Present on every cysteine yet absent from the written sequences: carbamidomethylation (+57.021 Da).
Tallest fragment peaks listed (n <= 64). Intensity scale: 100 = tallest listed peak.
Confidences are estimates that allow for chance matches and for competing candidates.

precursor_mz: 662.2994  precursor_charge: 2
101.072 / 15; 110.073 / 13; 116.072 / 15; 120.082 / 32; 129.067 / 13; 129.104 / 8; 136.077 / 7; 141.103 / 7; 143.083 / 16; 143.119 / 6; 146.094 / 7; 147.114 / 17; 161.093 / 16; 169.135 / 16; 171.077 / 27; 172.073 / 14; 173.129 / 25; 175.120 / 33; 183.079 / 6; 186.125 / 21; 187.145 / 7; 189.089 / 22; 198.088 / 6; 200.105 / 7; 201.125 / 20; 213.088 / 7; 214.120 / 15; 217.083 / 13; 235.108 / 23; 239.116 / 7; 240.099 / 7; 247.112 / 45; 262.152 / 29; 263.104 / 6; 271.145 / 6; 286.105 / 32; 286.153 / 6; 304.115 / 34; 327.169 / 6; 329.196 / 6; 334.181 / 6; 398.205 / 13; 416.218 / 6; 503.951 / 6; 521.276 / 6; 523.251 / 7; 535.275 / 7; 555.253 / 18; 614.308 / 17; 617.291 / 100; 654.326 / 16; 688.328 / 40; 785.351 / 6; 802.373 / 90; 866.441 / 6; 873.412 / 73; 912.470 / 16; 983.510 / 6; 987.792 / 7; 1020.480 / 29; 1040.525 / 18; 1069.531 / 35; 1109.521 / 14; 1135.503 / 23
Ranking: {"STDFANAPEESR": "99%"}
Calculated mass: 1322.5739 Da
Precursor mass error: +7.8 ppm
Protein: Serpin B4 (SERPINB4, P48594)
Protein positions: 133-144
Organism: Homo sapiens
Neutral mass: 1322.584 Da
Peaks accounted for:
ion	m/z
immonium F	120.082
a2	161.093
b2-H2O	171.077
y1	175.120
b2	189.089
internal TD	217.083
internal DF-CO	235.108
y2	262.152
internal DF	263.104
b3-H2O	286.105
b3	304.115
y5	617.291
y6	688.328
y7-NH3	785.351
y7	802.373
y8	873.412
y9	1020.480
y10	1135.503

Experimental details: The sample derives from Homo sapiens. The sample: method: Q Exactive, LC-MS/MS. Ions fragmented via HCD.